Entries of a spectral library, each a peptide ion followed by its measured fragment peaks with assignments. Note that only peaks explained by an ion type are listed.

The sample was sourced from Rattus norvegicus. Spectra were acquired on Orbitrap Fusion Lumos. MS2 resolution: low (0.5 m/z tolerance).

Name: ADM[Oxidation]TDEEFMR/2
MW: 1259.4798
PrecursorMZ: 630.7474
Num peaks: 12
156.98 602 y1-18
175.06 999 y1
306.02 242 a3 or y2
435.20 225 b4 or y3-18
453.22 414 y3
693.23 223 y5-18
711.18 638 y5
712.24 308 y5 isotope
826.24 936 y6
827.19 273 y6 isotope
927.26 708 y7
928.27 416 y7 isotope
Match confidence: near certain, 99%

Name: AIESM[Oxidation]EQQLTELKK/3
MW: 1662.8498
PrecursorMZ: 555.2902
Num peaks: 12
129.10 669 y1-18
147.00 235 y1
157.14 999 a2
185.13 269 b2
275.17 149 y2
388.25 208 y3
458.32 137 b8-18^2+
494.11 121 y8^2+ or y12^3+
618.16 247 y5
731.30 221 y6
859.31 125 y7
1116.49 121 y9
Match confidence: near certain, 99%

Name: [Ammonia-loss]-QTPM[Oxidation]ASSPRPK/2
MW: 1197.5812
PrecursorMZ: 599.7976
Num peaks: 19
129.07 383 y1-18
147.07 163 y1
213.10 128 b2
244.18 274 y2
292.09 176 b3-18
310.22 123 b3
439.11 184 b4-18
445.24 132 y8^2+
457.10 172 b4
493.91 999 y9^2+
497.22 388 y4
528.19 215 b5
584.25 409 y5
585.13 133 y5 isotope
671.29 590 y6
672.28 198 y6 isotope
742.40 594 y7
743.37 249 y7 isotope
889.39 153 y8
Match confidence: near certain, 99%

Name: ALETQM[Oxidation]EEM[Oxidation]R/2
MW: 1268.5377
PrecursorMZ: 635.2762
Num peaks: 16
157.03 999 a2
175.08 205 y1
185.06 537 b2
314.09 66 b3
322.17 135 y2
415.21 62 b4
419.15 64 y6-18^2+
451.14 95 y3
580.15 173 y4
710.33 59 y5-17
727.18 251 y5
728.10 110 y5 isotope
855.22 85 y6
939.35 87 y7-17
940.31 61 y7-17 isotope
1085.34 94 y8
Match confidence: near certain, 99%

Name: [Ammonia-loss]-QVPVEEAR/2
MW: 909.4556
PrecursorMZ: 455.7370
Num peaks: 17
157.09 100 y1-18
158.05 208 y1-17
175.10 453 y1
183.13 419 a2
211.02 149 b2
229.16 208 y2-17
246.19 694 y2
253.12 478 y4^2+
350.79 367 y6^2+
358.11 242 y3-17
375.25 412 y3
504.23 936 y4
505.17 337 y4 isotope
603.25 999 y5
604.26 351 y5 isotope
700.29 334 y6
701.35 113 y6 isotope
Match confidence: near certain, 99%